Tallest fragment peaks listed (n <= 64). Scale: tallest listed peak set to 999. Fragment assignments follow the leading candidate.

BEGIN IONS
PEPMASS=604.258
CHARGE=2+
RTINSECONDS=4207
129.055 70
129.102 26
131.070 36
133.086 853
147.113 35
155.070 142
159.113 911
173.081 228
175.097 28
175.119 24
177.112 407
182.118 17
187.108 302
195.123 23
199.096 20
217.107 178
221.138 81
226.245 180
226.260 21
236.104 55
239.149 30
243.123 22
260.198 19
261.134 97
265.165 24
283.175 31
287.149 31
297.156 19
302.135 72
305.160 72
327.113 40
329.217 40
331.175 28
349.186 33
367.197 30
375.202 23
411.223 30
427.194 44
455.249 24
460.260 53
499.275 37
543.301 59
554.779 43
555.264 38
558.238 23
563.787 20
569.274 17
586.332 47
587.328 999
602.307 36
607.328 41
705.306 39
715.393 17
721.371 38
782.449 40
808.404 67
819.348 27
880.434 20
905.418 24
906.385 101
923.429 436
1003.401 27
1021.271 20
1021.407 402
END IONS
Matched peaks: 147.113: y1 +K, 260.198: y2 +I, 427.194: y3 +S[Phospho], 558.238: y4 +M, 705.306: y5 +F, 819.348: y6 +N, 906.385: y7 +S, 1021.407: y8 +D, 187.108: b2 +SV, 302.135: b3 +D, 129.102: y1-18, 329.217: y3-98, 460.260: y4-98, 607.328: y5-98, 721.371: y6-98, 808.404: y7-98, 923.429: y8-98, 1003.401: y8-18, 159.113: a2, 555.264: precursor-98(2+)
Putative IDs:
- SVDSNFMS[Phospho]IK: high
Elemental formula: C48H79N12O20PS | Calculated mass: 1206.4992 Da | Bond coverage: 8 of 9 | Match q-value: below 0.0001 | Residues the ladder does not order: S1-V2

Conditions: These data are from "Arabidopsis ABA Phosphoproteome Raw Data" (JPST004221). In terms of species, the sample is from Arabidopsis thaliana. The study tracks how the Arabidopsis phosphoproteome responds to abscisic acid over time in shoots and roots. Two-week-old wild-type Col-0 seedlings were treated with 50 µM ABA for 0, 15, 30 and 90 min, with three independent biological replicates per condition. Cleaved with trypsin. Mass spectrometer: Q Exactive. Fragmentation method: HCD.